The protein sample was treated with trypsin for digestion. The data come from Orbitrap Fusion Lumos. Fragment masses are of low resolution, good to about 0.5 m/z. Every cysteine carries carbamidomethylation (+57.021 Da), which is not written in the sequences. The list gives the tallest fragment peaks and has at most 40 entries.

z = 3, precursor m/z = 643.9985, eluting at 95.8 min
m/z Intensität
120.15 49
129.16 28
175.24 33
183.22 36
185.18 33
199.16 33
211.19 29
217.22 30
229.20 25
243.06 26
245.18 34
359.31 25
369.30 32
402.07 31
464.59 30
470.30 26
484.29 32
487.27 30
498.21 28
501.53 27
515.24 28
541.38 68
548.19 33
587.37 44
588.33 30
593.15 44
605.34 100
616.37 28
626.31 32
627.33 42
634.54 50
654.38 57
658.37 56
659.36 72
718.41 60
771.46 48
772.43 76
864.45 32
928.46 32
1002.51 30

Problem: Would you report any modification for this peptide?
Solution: The answer is yes: oxidation on M16.

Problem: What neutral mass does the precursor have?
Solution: The calculation (m/z − 1.00728) × 3 returns 1928.974 Da.

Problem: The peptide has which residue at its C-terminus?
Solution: R, that is, arginine.

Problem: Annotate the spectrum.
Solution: y_1 = 175.24; y_4 = 548.19; y_5 = 605.34; y_6 = 718.41; y_8 = 928.46; y_8^2+ = 464.59; b_2 = 245.18; b_3 = 359.31; b_4 = 487.27; b_5 = 634.54; b_9 = 1002.51; b_9^2+ = 501.53; b_4-NH3 = 470.30; b_5-H2O = 616.37; a_2 = 217.22; immonium F = 120.15

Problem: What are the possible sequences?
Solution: PFNKFPGVDPLLGPEM[Oxidation]R (prob. 99%)

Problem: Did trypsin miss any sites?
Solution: Missed cleavages: 1; C-terminal to K4.

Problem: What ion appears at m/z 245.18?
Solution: Identity of m/z 245.18: b_2 - the first 2 residues (PF), charge 1+.